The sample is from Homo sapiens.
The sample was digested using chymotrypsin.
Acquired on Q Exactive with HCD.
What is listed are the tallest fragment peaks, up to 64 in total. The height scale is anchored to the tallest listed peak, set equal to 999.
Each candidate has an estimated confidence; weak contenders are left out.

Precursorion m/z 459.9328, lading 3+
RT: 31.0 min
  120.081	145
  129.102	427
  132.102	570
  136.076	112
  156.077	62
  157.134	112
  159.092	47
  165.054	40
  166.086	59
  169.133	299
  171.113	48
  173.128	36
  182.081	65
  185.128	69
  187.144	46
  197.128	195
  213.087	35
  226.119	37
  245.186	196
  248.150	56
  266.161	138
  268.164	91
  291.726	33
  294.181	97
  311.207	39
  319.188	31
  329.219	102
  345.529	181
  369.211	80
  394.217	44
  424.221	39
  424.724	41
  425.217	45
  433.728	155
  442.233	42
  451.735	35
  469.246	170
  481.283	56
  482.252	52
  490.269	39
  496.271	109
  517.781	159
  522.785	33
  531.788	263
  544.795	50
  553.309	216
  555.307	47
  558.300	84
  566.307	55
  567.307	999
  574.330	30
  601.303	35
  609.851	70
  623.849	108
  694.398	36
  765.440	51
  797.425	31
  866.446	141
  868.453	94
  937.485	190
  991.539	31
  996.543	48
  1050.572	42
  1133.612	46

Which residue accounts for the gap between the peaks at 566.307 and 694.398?
A difference of 128.091 is observed; it matches lysine (K), residue mass 128.095.

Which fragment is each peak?
y1 +L 132.102
y2 +I 245.186
b2 +HK 266.161
b5 +ATQ 566.307
b6 +K 694.398
b8 +GD 866.446
b8++ 433.728
b9++ +P 482.252
b10++ +V 531.788
b11 +A 1133.612
b11++ 567.307
b12++ +I 623.849
b2-H2O 248.150
b3-H2O 319.188
b8-H2O++ 424.724
b8-NH3++ 425.217
b10-H2O++ 522.785
b11-H2O++ 558.300
int(AI-CO) 157.134
int(PV-CO) 169.133
int(VA) 171.113
int(AI) 185.128
int(PV) 197.128
int(DP) 213.087
int(PVA) 268.164

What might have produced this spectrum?
HKATQKGDPVAIL (prob. 0.99)

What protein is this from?
Ribosome-binding protein 1 (RRBP1, Q9P2E9), residues 686 to 698.

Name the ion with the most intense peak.
The signal at m/z 567.307 is annotated b11++: the first 11 residues (HKATQKGDPVA), charge 2+.